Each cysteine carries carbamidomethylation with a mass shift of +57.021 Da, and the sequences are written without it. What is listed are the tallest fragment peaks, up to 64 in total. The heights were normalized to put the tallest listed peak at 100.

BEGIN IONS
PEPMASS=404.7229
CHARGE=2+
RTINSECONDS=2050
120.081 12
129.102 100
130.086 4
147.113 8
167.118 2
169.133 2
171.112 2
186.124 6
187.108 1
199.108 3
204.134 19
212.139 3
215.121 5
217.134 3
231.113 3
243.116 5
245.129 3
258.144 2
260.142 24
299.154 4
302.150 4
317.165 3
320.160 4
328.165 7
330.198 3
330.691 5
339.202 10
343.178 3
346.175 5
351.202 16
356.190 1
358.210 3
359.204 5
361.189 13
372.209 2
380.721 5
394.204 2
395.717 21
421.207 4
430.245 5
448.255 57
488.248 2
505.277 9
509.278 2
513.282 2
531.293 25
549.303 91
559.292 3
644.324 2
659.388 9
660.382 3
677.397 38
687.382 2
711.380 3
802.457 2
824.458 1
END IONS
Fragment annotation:
  147.113 y1 +K
  204.134 y2 +G
  351.202 y3 +F
  448.255 y4 +P
  549.303 y5 +T
  677.397 y6 +K
  339.202 y6^2
  260.142 b2 +MK
  361.189 b3 +T
  129.102 y1-18
  130.086 y1-17
  186.124 y2-18
  187.108 y2-17
  430.245 y4-18
  531.293 y5-18
  659.388 y6-18
  330.198 y6-18^2
  330.691 y6-17^2
  243.116 b2-17
  343.178 b3-18
  644.324 b6-18
  395.717 precursor-18^2
  171.112 int TP-28
  199.108 int TP
  217.134 int PF-28
  245.129 int PF
  302.150 int PFG
  328.165 int TPF-18
  346.175 int TPF
  120.081 Imm-F
Proposed peptides: {"MKTPFGK": "very high"}
Modified residues: none; Theoretical neutral mass: 807.4313 Da; Residues the ladder does not order: none

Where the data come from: Source species: Homo sapiens. Digest: trypsin. Dissociation method: HCD.